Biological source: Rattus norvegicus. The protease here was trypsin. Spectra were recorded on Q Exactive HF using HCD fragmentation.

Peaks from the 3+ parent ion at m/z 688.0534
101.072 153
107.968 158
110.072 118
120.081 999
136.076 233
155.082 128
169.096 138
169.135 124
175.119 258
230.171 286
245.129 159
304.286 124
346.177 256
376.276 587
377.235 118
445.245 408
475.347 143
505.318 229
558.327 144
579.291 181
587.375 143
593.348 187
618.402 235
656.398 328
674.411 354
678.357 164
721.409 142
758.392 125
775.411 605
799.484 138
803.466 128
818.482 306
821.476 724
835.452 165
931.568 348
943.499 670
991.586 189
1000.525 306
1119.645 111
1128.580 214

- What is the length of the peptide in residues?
  18 amino acid residues.

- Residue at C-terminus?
  Residue: arginine (R).

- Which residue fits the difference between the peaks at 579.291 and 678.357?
  The spacing of 99.066 matches valine (V), whose residue mass is 99.068.

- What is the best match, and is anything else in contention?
  (+229.16)-FPLSFLGAGPAPVFAADR, 99%

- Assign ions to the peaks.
  120.081 imm(F); 155.082 internal GP; 169.096 internal PA; 175.119 y1; 230.171 cleaved tag; 377.235 b1; 445.245 internal PLSF; 558.327 internal PLSFL; 579.291 y5; 587.375 b3; 656.398 b4-18; 674.411 b4; 678.357 y6; 758.392 y7-17; 775.411 y7; 803.466 b5-18; 821.476 b5; 943.499 y9; 991.586 b7; 1000.525 y10; 1119.645 b9; 1128.580 y12

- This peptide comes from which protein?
  Transmembrane protein 87A (Predicted) (Tmem87a, A6HPI7), residues 26 to 43.

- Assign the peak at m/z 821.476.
  The peak at m/z 821.476 comes from b5, that is, the first 5 residues (FPLSF), charge 1+.

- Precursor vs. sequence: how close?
  Calculated m/z: 688.0490; error: +6.5 ppm.